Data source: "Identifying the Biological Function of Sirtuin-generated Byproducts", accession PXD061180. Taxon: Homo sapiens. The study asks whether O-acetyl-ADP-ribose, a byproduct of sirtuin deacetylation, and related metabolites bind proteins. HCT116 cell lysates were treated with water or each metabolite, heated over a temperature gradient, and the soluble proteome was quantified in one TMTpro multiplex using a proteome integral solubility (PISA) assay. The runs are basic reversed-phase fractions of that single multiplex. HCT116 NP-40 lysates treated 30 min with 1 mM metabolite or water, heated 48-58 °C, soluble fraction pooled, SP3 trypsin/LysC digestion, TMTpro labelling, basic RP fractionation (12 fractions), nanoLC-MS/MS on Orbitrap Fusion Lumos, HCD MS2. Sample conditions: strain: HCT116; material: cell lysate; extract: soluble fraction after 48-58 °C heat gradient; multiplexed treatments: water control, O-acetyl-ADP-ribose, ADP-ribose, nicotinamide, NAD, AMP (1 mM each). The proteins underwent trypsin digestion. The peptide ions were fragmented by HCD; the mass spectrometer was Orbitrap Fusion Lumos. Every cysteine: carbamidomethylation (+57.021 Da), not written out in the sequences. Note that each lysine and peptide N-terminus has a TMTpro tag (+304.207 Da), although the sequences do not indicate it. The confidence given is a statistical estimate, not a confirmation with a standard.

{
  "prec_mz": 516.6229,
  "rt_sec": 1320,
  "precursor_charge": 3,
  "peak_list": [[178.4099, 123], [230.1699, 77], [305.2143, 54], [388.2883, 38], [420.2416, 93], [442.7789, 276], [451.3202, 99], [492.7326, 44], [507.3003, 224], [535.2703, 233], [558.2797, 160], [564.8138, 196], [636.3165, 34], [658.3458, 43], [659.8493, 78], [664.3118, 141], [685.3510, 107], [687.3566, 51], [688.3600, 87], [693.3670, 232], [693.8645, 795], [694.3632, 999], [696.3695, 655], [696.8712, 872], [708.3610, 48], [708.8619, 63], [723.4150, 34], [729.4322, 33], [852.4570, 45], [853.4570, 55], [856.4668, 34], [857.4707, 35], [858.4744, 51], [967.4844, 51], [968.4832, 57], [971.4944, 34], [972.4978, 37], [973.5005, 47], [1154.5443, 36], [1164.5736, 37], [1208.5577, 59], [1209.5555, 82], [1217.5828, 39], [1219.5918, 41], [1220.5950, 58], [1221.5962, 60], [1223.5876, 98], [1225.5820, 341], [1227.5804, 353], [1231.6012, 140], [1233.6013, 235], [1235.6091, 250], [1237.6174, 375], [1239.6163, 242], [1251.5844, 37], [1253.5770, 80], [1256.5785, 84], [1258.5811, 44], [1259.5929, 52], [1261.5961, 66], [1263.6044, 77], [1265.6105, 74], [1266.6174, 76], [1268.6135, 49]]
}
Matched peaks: none
Putative IDs: no confident match
Observed mass: 1546.847 Da